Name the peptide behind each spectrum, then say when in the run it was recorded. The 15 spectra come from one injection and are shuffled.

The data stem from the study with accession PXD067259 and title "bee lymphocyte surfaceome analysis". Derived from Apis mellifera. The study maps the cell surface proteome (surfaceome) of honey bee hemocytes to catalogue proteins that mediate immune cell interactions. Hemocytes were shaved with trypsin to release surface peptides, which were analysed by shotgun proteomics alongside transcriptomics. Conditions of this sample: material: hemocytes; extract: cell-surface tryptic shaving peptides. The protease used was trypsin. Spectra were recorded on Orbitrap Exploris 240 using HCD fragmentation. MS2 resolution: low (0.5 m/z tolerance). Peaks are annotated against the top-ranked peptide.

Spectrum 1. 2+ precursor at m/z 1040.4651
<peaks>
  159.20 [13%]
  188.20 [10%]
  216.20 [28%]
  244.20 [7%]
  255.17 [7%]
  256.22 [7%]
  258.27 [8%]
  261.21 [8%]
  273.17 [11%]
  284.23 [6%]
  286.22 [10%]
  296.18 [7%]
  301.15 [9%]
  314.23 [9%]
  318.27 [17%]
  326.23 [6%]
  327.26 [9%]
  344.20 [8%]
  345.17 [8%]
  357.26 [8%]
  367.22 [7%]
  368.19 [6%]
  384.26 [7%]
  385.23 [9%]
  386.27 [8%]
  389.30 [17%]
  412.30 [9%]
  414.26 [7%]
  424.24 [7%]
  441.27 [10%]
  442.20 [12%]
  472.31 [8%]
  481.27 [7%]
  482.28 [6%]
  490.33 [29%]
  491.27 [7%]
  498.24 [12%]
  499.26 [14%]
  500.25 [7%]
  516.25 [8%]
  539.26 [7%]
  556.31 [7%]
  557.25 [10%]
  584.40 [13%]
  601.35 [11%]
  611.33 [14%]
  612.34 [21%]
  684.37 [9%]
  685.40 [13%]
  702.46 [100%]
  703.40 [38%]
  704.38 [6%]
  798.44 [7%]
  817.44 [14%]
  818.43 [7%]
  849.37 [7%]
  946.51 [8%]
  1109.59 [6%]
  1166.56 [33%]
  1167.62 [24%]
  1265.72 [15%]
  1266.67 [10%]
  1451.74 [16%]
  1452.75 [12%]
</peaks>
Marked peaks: y2 261.21; y3 318.27; y4 389.30; y5 490.33; y7 702.46; y8 817.44; y9 946.51; y10 1109.59; y11 1166.56; y12 1265.72; y13 1451.74; b2 216.20; b3 273.17; b4 344.20; b6 516.25; y2-NH3 244.20; y3-NH3 301.15; y5-H2O 472.31; y7-H2O 684.37; y7-NH3 685.40; b3-H2O 255.17; b4-H2O 326.23; b4-NH3 327.26; b5-H2O 441.27; b5-NH3 442.20; b6-H2O 498.24; b6-NH3 499.26; b7-H2O 611.33; b7-NH3 612.34; b8-NH3 798.44; a2 188.20; a7 601.35; Imm-W 159.20; y5 isotope 491.27; y7 isotope 703.40; y8 isotope 818.43; y11 isotope 1167.62; y12 isotope 1266.67; y13 isotope 1452.75
Best hit: NTGADGIWVGYEDPDTAGNK
Match probability: 99%
Recorded at 30.3 min

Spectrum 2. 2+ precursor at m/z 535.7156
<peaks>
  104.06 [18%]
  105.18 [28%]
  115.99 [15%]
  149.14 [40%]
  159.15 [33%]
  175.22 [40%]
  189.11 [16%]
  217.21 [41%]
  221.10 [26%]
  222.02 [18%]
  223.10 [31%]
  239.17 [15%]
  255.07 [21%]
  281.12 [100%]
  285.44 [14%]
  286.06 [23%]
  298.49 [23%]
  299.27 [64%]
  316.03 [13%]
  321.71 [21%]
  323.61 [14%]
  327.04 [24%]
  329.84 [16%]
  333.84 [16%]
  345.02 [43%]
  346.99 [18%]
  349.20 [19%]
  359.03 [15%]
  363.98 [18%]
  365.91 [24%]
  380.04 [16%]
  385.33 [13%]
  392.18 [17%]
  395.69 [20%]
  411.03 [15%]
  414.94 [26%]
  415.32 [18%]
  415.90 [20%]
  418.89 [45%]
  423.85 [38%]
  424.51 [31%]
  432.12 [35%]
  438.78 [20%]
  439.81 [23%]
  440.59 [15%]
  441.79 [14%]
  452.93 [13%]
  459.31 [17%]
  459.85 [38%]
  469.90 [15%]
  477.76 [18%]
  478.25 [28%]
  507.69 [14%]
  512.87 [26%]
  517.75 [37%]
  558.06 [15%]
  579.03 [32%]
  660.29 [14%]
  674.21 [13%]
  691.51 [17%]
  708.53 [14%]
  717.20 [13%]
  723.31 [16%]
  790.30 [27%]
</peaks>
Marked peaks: y1 175.22; y3 432.12; y4 579.03; y5^2 333.84; y6 723.31; b2 217.21; a2 189.11; Imm-M 104.06
Best hit: TDMGSM(+15.99)QER
Match probability: 95%
Recorded at 6.0 min

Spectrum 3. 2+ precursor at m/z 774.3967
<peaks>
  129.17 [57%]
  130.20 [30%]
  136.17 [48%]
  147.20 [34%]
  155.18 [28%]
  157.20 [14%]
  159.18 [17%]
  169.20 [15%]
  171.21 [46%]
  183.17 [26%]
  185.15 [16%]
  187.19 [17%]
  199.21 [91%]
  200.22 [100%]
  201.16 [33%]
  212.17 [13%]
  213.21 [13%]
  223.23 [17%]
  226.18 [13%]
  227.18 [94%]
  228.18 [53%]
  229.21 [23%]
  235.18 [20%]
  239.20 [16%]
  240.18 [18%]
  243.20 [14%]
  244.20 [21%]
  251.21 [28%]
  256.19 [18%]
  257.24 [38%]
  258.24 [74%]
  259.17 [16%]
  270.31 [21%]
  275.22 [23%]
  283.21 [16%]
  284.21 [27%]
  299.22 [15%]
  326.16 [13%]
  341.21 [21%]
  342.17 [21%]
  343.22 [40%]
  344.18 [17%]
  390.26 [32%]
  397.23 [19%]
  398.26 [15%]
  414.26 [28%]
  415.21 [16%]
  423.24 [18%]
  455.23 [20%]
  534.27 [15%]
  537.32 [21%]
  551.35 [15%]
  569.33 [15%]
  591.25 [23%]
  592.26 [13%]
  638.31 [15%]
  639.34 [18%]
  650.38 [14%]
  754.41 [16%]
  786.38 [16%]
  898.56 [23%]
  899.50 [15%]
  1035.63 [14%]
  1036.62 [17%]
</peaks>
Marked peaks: y1 147.20; y2 275.22; y3 390.26; y4 537.32; y5 638.31; y7 898.56; y8 1035.63; b3 343.22; b4 414.26; b6 650.38; y1-H2O 129.17; y2-H2O 257.24; y2-NH3 258.24; b3-NH3 326.16; b4-NH3 397.23; a2 200.22; y7 isotope 899.50
Best hit: NIDAVHLFTFDQK
Match probability: 99%
Recorded at 41.1 min

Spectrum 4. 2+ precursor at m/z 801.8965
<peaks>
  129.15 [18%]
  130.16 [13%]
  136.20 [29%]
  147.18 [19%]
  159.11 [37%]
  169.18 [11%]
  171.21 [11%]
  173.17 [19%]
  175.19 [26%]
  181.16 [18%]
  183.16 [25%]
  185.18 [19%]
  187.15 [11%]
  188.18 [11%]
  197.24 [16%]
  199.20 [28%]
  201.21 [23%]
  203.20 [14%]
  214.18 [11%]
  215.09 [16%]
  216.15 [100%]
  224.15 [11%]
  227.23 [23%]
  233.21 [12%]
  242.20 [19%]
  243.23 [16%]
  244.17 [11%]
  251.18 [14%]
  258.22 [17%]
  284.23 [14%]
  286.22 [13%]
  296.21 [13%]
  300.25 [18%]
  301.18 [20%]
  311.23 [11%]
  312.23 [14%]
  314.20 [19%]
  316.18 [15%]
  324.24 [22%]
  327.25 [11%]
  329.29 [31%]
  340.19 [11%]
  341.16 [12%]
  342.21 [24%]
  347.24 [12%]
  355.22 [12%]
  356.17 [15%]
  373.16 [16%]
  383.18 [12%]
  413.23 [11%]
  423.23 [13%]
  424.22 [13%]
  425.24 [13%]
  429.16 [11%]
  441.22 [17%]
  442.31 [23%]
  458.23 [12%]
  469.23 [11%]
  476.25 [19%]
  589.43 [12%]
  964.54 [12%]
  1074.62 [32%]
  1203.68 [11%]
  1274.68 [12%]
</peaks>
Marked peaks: y1 147.18; y3 347.24; y4 476.25; y5 589.43; y9 1074.62; y10 1203.68; y11 1274.68; b2 216.15; b3 329.29; y1-H2O 129.15; y2-H2O 258.22; b2-NH3 199.20; b3-H2O 311.23; b3-NH3 312.23; b4-NH3 383.18; a2 188.18; a3 301.18
Best hit: SQLAELQEDLEAEK
Match probability: 99%
Recorded at 35.3 min

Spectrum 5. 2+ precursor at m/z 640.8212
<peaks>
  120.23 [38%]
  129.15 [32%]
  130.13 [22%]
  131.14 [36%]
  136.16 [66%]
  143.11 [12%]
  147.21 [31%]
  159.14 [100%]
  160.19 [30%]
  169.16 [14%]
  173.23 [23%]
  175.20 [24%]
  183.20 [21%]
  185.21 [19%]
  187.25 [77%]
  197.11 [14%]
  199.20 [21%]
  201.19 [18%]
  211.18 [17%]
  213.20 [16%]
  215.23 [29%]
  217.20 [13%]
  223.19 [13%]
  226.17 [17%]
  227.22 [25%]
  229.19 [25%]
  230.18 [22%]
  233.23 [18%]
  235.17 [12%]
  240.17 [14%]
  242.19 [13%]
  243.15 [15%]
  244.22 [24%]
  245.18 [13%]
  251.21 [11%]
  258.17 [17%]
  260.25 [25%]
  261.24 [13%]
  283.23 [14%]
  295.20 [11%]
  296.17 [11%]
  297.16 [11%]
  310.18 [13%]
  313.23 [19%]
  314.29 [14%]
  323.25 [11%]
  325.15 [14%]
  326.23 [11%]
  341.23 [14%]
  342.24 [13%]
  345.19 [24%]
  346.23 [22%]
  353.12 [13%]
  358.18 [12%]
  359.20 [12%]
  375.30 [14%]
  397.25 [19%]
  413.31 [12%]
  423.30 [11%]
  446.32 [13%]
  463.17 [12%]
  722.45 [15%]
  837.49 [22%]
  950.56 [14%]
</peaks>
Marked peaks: y1 147.21; y2 260.25; y3 375.30; y4 446.32; y6 722.45; y7 837.49; y8 950.56; b2 159.14; b3 230.18; y1-H2O 129.15; b4-H2O 313.23; a2 131.14; Imm-F 120.23
Best hit: SAATLDFEADLK
Match probability: 99%
Recorded at 33.1 min

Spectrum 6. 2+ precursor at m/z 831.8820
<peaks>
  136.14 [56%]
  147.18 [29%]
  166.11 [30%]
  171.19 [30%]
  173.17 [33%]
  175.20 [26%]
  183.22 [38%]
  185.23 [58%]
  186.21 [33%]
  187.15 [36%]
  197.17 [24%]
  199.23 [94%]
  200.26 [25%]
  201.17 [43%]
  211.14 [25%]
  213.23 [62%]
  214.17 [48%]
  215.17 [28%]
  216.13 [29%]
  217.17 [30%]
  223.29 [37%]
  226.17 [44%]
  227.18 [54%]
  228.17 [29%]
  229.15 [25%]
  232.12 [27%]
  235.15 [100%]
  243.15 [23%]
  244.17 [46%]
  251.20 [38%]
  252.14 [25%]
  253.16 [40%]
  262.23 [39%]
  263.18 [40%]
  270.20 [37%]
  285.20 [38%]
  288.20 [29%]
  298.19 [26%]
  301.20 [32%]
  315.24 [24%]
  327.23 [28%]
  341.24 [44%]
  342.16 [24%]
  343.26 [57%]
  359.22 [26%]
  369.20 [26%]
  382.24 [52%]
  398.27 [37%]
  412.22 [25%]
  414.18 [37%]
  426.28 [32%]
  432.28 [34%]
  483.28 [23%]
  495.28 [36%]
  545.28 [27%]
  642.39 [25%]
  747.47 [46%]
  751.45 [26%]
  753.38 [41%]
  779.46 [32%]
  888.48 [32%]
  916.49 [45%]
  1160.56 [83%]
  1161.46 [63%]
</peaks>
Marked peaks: y1 166.11; y2 253.16; y6 747.47; b3 232.12; b5 432.28; b8 753.38; b9 916.49; b11 1160.56; b4-H2O 343.26; b5-H2O 414.18; Imm-Y 136.14; b11 isotope 1161.46
Best hit: SGSEASPHYPFHISF
Match probability: 99%
Recorded at 39.4 min

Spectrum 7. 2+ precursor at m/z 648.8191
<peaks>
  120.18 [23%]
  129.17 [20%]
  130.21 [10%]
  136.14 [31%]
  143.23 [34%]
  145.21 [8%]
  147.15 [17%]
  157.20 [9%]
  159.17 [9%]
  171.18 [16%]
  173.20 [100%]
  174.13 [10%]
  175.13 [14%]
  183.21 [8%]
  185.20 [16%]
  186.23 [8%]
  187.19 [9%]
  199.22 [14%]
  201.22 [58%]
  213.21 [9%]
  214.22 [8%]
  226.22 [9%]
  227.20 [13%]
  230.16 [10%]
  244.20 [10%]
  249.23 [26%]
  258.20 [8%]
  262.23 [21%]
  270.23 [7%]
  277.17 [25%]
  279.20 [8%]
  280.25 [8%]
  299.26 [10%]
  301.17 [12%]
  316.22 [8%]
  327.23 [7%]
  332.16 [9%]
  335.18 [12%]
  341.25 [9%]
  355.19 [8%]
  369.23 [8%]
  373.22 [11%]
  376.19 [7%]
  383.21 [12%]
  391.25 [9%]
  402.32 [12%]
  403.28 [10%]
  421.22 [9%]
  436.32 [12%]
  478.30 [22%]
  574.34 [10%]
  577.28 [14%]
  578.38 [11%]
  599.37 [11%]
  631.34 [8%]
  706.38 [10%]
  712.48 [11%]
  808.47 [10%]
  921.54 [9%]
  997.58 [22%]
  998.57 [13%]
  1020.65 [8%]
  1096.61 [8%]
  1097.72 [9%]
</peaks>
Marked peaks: y1 147.15; y2 262.23; y3 391.25; y4 478.30; y5 577.28; y6 706.38; y9 997.58; y10 1096.61; b2 201.22; y1-H2O 129.17; y2-H2O 244.20; y3-H2O 373.22; b2-H2O 183.21; a2 173.20; Imm-F 120.18; y9 isotope 998.57
Best hit: SLVGSFEVSEDK
Match probability: 99%
Recorded at 26.6 min

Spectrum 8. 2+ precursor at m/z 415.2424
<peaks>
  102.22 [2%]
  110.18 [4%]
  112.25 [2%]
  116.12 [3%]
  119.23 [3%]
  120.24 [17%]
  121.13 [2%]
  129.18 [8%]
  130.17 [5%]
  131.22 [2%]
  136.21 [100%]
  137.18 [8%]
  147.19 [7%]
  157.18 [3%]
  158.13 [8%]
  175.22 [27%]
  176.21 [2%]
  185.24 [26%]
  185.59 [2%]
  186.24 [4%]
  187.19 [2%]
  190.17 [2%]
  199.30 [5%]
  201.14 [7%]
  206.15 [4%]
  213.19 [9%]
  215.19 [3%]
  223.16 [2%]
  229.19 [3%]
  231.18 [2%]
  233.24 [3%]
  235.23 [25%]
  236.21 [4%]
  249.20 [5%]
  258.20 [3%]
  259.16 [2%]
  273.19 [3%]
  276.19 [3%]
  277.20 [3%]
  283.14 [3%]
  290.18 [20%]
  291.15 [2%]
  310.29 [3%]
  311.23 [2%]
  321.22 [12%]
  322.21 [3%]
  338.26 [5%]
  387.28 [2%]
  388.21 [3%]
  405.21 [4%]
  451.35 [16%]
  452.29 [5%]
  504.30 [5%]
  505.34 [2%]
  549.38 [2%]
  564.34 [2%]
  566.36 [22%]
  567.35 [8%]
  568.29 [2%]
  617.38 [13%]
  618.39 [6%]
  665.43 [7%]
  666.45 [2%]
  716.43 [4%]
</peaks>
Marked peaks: y1 175.22; y2 290.18; y3 405.21; y4 504.30; y5 617.38; y6 716.43; b2 213.19; y1-H2O 157.18; y1-NH3 158.13; y2-NH3 273.19; y3-H2O 387.28; y3-NH3 388.21; a2 185.24; y4 isotope 505.34; y5 isotope 618.39
Best hit: IVIVDDR
Match probability: 99%
Recorded at 13.4 min

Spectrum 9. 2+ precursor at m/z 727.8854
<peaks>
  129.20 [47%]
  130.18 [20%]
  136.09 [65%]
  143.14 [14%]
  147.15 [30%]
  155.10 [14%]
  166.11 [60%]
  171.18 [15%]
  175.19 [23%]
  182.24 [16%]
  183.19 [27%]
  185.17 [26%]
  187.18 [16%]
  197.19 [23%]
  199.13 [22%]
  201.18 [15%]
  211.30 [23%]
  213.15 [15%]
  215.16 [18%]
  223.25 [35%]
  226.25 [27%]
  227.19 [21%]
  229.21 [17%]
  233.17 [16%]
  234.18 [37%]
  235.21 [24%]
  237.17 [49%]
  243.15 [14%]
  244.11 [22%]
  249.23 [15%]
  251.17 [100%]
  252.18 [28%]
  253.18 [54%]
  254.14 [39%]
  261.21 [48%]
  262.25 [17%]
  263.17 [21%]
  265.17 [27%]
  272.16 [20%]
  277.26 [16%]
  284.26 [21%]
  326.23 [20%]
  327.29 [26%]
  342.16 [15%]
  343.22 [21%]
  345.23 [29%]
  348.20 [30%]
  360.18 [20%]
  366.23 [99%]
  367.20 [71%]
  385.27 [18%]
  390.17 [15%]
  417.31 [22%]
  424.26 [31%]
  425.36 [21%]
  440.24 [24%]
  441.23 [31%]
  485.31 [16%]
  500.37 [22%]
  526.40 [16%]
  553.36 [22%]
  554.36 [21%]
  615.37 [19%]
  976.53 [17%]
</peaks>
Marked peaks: y1 147.15; y2 261.21; y3 424.26; y7^2 440.24; y8 976.53; b2 251.17; b3 366.23; y1-H2O 129.20; y2-H2O 243.15; b2-H2O 233.17; b3-H2O 348.20; a2 223.25; Imm-Y 136.09
Best hit: IHDLPIDNIYNK
Match probability: 99%
Recorded at 28.4 min

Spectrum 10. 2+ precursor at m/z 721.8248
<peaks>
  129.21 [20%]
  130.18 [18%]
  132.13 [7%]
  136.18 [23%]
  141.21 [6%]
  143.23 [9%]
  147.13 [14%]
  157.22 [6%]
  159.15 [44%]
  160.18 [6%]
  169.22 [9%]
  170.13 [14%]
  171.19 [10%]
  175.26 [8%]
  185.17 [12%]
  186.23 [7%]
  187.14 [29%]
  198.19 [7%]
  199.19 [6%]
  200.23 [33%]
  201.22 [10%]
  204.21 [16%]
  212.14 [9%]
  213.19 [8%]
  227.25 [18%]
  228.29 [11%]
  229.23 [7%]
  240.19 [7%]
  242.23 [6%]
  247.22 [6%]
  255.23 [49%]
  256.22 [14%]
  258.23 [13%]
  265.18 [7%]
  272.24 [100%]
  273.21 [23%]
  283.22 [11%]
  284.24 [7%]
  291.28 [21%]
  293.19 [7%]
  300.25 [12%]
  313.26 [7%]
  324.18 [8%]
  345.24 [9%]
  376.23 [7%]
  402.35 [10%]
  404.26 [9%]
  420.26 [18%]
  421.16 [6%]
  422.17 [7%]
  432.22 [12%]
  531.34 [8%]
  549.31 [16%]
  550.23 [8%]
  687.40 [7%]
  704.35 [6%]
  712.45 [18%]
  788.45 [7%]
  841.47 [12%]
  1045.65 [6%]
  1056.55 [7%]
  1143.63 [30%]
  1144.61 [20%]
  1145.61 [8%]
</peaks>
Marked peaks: y1 147.13; y2 204.21; y3 291.28; y4 420.26; y5 549.31; y6 712.45; y7 841.47; y9 1056.55; y10 1143.63; b2 300.25; y1-H2O 129.21; y2-NH3 187.14; y4-H2O 402.35; y5-H2O 531.34; b2-NH3 283.22; a2 272.24; Imm-Y 136.18; y4 isotope 421.16; y10 isotope 1144.61
Best hit: WISSQEYEESGK
Match probability: 99%
Recorded at 14.2 min

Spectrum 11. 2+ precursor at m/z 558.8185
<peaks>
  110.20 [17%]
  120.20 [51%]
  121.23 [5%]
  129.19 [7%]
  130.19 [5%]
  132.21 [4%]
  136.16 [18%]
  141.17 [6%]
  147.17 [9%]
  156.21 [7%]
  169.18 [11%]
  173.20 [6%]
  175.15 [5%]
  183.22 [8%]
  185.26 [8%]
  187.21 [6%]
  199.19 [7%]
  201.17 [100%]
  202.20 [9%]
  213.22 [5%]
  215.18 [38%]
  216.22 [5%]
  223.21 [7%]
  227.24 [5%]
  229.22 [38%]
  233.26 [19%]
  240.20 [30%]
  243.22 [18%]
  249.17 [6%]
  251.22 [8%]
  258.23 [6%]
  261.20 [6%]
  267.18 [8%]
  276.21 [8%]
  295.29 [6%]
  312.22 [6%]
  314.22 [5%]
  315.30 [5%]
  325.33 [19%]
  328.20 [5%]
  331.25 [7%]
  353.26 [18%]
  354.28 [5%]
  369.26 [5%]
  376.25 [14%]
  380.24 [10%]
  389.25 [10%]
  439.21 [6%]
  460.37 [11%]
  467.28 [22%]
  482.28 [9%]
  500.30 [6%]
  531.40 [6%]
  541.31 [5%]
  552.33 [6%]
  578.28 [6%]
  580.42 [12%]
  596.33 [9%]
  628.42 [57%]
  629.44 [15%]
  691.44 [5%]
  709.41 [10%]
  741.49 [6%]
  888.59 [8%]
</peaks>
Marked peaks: y1 147.17; y2 276.21; y3 389.25; y4 460.37; y5 531.40; y6 628.42; y7 741.49; y8 888.59; b2 229.22; b3 376.25; y1-H2O 129.19; y2-H2O 258.23; a2 201.17; Imm-F 120.20; y6 isotope 629.44
Best hit: DIFIPAAIEK
Match probability: 99%
Recorded at 37.3 min

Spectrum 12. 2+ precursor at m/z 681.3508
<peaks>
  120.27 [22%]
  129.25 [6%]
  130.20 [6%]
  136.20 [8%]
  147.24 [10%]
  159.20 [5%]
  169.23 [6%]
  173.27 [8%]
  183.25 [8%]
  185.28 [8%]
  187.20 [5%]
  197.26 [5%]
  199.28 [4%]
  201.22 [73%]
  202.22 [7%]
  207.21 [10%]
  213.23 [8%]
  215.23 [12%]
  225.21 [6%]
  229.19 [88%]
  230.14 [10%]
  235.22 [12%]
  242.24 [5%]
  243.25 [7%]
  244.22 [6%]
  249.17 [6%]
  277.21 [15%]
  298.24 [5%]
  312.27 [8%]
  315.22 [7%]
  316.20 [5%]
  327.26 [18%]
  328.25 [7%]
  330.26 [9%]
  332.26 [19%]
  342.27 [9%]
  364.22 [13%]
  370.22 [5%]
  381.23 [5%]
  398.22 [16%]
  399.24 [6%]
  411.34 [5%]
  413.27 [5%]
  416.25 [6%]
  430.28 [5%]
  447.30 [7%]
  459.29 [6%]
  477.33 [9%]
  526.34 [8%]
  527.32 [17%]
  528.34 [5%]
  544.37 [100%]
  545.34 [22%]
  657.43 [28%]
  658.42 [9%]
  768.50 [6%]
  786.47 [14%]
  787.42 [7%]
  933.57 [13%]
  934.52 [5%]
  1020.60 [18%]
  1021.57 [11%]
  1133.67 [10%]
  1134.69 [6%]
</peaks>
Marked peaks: y1 147.24; y3 332.26; y4 447.30; y5 544.37; y6 657.43; y7 786.47; y8 933.57; y9 1020.60; y10 1133.67; b2 229.19; b3 342.27; y1-H2O 129.25; y1-NH3 130.20; y3-NH3 315.22; y4-NH3 430.28; y5-H2O 526.34; y5-NH3 527.32; y7-H2O 768.50; b4-H2O 411.34; a2 201.22; Imm-F 120.27; y5-NH3 isotope 528.34; y5 isotope 545.34; y6 isotope 658.42; y7 isotope 787.42; y8 isotope 934.52; y9 isotope 1021.57; y10 isotope 1134.69
Best hit: VELSFELPDNAK
Match probability: 99%
Recorded at 37.4 min

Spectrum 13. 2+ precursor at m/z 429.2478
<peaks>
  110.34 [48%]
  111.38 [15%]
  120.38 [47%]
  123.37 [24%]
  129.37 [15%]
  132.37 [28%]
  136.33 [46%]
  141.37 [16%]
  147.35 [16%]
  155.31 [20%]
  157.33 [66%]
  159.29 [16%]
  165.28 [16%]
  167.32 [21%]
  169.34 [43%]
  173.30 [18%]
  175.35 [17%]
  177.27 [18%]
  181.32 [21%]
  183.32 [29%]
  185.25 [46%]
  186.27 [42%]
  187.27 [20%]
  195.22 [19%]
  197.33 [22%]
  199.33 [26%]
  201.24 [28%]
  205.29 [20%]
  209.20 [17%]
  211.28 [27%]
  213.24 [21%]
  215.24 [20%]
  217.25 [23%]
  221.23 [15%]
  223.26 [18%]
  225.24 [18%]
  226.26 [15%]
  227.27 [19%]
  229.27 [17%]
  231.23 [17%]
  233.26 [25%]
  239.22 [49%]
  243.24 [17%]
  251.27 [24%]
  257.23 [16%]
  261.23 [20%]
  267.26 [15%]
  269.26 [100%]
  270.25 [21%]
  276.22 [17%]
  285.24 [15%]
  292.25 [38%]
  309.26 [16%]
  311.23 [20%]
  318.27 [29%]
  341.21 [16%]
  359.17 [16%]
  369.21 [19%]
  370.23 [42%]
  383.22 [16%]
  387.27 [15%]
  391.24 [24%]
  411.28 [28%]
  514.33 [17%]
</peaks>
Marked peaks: y1 132.37; y2 269.26; y3 370.23; b2 185.25; a2 157.33; Imm-H 110.34; Imm-F 120.38
Best hit: IAGFVTHL
Match probability: 90%
Recorded at 30.4 min

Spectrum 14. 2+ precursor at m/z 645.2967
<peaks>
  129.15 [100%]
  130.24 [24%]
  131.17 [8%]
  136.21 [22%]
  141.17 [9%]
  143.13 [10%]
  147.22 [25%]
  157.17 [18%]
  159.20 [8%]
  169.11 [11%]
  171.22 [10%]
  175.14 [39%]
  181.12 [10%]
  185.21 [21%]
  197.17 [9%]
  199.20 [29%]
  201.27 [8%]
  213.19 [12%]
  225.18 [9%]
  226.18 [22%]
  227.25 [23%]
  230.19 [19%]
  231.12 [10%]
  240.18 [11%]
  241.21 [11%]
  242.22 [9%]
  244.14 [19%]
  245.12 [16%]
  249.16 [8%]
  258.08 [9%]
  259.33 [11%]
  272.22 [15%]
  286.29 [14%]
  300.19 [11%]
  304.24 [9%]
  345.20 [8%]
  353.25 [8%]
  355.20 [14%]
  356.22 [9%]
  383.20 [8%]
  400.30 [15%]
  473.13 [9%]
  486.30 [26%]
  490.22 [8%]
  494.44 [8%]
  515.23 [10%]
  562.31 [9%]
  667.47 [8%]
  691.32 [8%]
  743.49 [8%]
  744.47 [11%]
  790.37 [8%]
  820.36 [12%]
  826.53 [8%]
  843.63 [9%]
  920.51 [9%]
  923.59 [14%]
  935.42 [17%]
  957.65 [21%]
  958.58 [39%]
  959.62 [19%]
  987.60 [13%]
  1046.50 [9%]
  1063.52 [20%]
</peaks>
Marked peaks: y1 175.14; y2 304.24; y4 562.31; y5 691.32; y6 820.36; y7 935.42; y8 1063.52; b2 227.25; b3 355.20; y1-H2O 157.17; a2 199.20
Best hit: ILQDEEEEER
Match probability: 99%
Recorded at 9.5 min

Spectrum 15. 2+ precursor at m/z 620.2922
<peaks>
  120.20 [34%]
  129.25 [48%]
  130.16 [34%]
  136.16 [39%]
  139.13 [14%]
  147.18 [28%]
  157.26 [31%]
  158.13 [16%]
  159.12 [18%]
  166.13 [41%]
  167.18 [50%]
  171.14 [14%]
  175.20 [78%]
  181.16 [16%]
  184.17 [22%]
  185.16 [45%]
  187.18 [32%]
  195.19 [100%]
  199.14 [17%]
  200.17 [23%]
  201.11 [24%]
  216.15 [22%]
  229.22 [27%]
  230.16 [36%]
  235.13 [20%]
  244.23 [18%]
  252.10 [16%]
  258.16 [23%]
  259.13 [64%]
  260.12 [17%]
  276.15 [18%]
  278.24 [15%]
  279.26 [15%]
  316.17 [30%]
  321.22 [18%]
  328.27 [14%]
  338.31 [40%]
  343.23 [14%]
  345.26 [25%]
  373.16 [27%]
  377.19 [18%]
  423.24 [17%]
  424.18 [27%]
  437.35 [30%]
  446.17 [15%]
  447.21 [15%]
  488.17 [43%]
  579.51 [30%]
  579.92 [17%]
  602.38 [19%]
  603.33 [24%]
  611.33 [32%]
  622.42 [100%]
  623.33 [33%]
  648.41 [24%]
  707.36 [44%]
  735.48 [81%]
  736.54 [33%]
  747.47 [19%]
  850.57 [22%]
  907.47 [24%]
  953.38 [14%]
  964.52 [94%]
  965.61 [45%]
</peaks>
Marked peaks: y1 175.20; y2 338.31; y3 437.35; y5 622.42; y6 735.48; y7 850.57; y8 907.47; y9 964.52; b2 276.15; y1-H2O 157.26; y2-NH3 321.22; b2-H2O 258.16; b2-NH3 259.13; b3-NH3 316.17; b4-NH3 373.16; precursor-H2O^2 611.33; Imm-Y 136.16; y5 isotope 623.33; y6 isotope 736.54; y9 isotope 965.61
Best hit: QM(+15.99)GGDLGQVYR
Match probability: 99%
Recorded at 13.1 min